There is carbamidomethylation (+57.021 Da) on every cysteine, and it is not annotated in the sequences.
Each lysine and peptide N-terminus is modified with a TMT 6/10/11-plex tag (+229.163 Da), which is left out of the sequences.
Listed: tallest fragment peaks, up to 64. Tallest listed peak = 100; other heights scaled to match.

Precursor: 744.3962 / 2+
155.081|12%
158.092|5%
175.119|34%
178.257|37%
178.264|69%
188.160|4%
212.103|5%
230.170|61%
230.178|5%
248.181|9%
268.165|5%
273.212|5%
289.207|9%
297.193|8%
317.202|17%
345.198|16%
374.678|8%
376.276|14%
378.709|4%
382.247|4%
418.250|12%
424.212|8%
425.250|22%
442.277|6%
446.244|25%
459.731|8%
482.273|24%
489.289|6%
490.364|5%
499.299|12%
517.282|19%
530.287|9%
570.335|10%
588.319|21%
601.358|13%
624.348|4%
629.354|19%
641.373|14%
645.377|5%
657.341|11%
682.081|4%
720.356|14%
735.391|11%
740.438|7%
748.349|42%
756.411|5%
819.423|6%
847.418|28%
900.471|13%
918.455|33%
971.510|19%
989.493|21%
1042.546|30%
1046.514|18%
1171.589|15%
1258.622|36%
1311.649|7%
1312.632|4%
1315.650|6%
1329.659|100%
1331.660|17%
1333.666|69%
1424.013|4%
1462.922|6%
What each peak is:
175.119 y1 +R
442.277 y4 +PGI
499.299 y5 +G
570.335 y6 +A
641.373 y7 +A
740.438 y8 +V
900.471 y9 +C
971.510 y10 +A
1042.546 y11 +A
1171.589 y12 +E
317.202 b1 +S
446.244 b2 +E
517.282 b3 +A
588.319 b4 +A
748.349 b5 +C
847.418 b6 +V
918.455 b7 +A
989.493 b8 +A
1046.514 b9 +G
158.092 y1-NH3
425.250 y4-NH3
482.273 y5-NH3
624.348 y7-NH3
289.207 a1
418.250 a2
489.289 a3
720.356 a5
819.423 a6
735.391 precursor-H2O^2
155.081 int. GP
212.103 int. GPG
268.165 int. PGI
230.170 whole tag
Interpretation: SEAACVAAGPGIR
Estimated confidence: 0.99
Modifications: only the fixed ones; Calculated mass: 1486.7765 Da; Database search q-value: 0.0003; Observed mass: 1486.778 Da; Stretches of unproven order: P10-I12

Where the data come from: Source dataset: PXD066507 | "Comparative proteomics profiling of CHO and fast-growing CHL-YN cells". The analysed material came from Cricetulus griseus. Sample conditions: tmt channels: CHO-K1-IgG cells, CHL-YN-IgG cells, lung tissue (triplicates); fraction: 23. enzyme=trypsin. Instrument: Orbitrap Fusion Lumos; fragmentation: HCD.